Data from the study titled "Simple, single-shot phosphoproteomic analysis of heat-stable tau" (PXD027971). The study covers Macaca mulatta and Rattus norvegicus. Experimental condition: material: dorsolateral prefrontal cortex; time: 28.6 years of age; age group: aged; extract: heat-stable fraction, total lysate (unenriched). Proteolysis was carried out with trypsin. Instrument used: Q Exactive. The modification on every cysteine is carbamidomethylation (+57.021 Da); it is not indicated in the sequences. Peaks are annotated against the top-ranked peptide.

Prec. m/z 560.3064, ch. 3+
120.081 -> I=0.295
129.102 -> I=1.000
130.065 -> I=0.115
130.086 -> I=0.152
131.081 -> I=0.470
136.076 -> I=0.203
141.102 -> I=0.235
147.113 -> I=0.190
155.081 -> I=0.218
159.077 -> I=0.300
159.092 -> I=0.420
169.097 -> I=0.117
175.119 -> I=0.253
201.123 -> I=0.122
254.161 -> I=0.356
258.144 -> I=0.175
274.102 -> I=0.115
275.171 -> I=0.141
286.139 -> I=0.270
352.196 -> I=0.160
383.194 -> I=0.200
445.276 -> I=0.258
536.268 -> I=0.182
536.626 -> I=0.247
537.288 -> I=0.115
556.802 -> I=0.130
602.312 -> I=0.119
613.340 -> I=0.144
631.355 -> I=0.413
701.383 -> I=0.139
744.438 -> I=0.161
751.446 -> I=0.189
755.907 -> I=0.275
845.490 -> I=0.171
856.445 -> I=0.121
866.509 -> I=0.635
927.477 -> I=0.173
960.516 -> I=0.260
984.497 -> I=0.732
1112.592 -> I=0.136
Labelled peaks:
147.113: y1
602.312: y6
701.383: y7
927.477: y9
984.497: y10
1112.592: y11
556.802: y11(2+)
613.340: y12(2+)
755.907: y15(2+)
536.626: y16(3+)
169.097: b2
129.102: y1-H2O
130.086: y1-NH3
960.516: b10-H2O
141.102: a2
286.139: internal-GLD
383.194: internal-PGLD
What it could be:
  APGLDIKGPEVDVSGPK	confident, 99%
Molecular formula: C74H123N19O25
Calculated mass: 1677.8938 Da
Explained intensity: 45%
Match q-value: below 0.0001
Precursor neutral mass: 1677.897 Da
Order taken from the database: G3-D5, P9-E10, D12-P16